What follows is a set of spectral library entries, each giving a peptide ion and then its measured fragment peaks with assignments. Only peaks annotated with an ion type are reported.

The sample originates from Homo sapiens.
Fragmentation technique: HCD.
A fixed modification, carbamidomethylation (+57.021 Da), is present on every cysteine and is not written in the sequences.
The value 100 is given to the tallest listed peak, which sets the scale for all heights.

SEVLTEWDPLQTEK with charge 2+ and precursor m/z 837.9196
129.103 3 y1-H2O+
130.087 3 y1-NH3+
147.113 6 y1+
159.092 3 imm W
185.165 4 internal VL-CO
189.088 14 a2+
197.129 4 internal LT-H2O
211.146 3 internal PL
213.160 5 internal VL
215.140 5 internal LT
217.082 82 b2+
231.097 5 internal TE
258.145 3 y2-H2O+
276.155 4 y2+
288.156 4 a3+
298.141 3 b3-H2O+
316.151 69 b3+
339.205 6 internal PLQ
344.182 3 internal LTE
377.205 17 y3+
411.222 4 b4-H2O+
488.237 12 y4-NH3+
505.267 5 y4+
512.270 4 b5-H2O+
641.316 13 b6-H2O+
698.370 4 y6-NH3+
715.399 100 y6+
830.432 36 y7+
1016.507 49 y8+
1145.552 23 y9+
1246.598 53 y10+
1359.673 15 y11+
Reliability: confident

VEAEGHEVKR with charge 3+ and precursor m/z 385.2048
110.072 10 imm H
167.093 4 internal GH-CO
173.092 19 internal EA-CO
175.119 32 y1+
183.077 6 internal EA-H2O
187.072 1 internal EG
195.088 9 internal GH
201.087 12 internal EA
201.124 61 a2+
229.119 25 b2+
267.109 2 internal HE
286.187 2 y2-NH3+
303.214 11 y2+
306.119 3 internal EGH-H2O
324.130 6 internal EGH
334.696 29 y5++
354.204 2 y6-H2O++
363.207 54 y6++
395.166 4 internal AEGH
402.283 22 y3+
418.723 20 y7-H2O++
423.200 1 internal GHEV
427.729 21 y7++
454.239 5 y8-H2O++
463.247 100 y8++
513.317 3 y4-H2O+
518.764 64 y9-H2O++
527.769 47 y9++
531.326 48 y4+
595.286 2 a6+
623.278 5 b6+
668.385 12 y5+
708.381 2 y6-NH3+
725.407 40 y6+
734.313 3 b7-H2O+
854.449 11 y7+
Reliability: confident

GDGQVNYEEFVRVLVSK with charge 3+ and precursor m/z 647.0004
129.102 8 y1-H2O+
130.086 3 y1-NH3+
136.076 4 imm Y
147.112 8 y1+
173.056 8 b2+
186.087 24 internal GQ
212.066 4 b3-H2O+
216.134 5 y2-H2O+
230.075 5 b3+
234.144 25 y2+
250.117 5 internal NY-CO
278.114 4 internal NY
333.212 5 y3+
340.124 31 b4-H2O+
358.135 7 b4+
457.204 5 b5+
474.301 5 y8++
538.827 8 y9++
603.346 24 y10++
684.876 50 y11++
732.886 5 y12-H2O++
733.378 14 y12-NH3++
741.900 100 y12++
791.433 75 y13++
846.947 8 y14-NH3++
883.971 16 y15++
1076.634 7 y9+
1205.680 19 y10+
Reliability: confident

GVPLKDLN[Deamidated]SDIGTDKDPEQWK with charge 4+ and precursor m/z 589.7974
129.102 100 a2+
130.086 6 y1-NH3+
147.112 10 y1+
157.097 16 b2+
159.091 9 imm W
333.191 7 y2+
355.160 4 internal PEQ
550.772 5 y19++++
551.020 5 y19++++ isotope
602.282 12 y10++
658.828 8 y11++
663.990 4 y17+++
687.344 28 y5+
734.027 7 y19+++
759.851 9 y13++
802.367 5 y6+
817.367 4 y14++
995.477 4 y17++
1203.567 4 y10+
Reliability: confident